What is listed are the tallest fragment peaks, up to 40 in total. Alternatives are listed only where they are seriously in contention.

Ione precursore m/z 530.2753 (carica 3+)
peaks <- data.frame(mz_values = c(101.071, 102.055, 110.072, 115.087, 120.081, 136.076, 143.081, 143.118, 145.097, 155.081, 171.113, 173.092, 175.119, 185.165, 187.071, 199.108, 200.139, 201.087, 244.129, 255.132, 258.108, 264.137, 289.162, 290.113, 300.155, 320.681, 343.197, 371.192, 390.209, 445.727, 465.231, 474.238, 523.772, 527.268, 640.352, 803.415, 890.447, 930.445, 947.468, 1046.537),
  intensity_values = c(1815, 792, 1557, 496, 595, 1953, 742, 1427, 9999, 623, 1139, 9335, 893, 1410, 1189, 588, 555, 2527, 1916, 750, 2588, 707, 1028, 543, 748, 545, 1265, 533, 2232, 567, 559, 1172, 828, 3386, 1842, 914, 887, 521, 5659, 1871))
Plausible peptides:
* TAAEGLVGSYIHTGGR (99%)
Formula: C68H109N21O23
Monoisotopic mass: 1587.8005 Da
Precursor error: +2.2 ppm
Explained intensity: 90%
Backbone bonds with an ion: 11 of 15
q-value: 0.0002
Protein: Elongation factor Ts (tsf, Q31K58)
Protein positions: 56-71
Order taken from the database: T1-A2, E4-L6
Fragment assignments: 175.119 -> y(1) | 289.162 -> y(3) | 390.209 -> y(4) | 527.268 -> y(5) | 264.137 -> y(5)^2 | 640.352 -> y(6) | 320.681 -> y(6)^2 | 803.415 -> y(7) | 890.447 -> y(8) | 445.727 -> y(8)^2 | 947.468 -> y(9) | 474.238 -> y(9)^2 | 1046.537 -> y(10) | 523.772 -> y(10)^2 | 173.092 -> b(2) | 244.129 -> b(3) | 255.132 -> y(5)-H2O^2 | 930.445 -> y(9)-NH3 | 465.231 -> y(9)-H2O^2 | 155.081 -> b(2)-H2O | 145.097 -> a(2) | 115.087 -> internal-AA-CO | 143.081 -> internal-AA | 143.118 -> internal-GL-CO | 171.113 -> internal-GL | 187.071 -> internal-EG | 201.087 -> internal-AE | 258.108 -> internal-AEG | 300.155 -> internal-EGL | 371.192 -> internal-AEGL | 102.055 -> imm(E) | 110.072 -> imm(H) | 136.076 -> imm(Y)

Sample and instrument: Sample origin: Synechococcus elongatus PCC 7942 = FACHB-805. Digested with trypsin. The measurements were made on Q Exactive.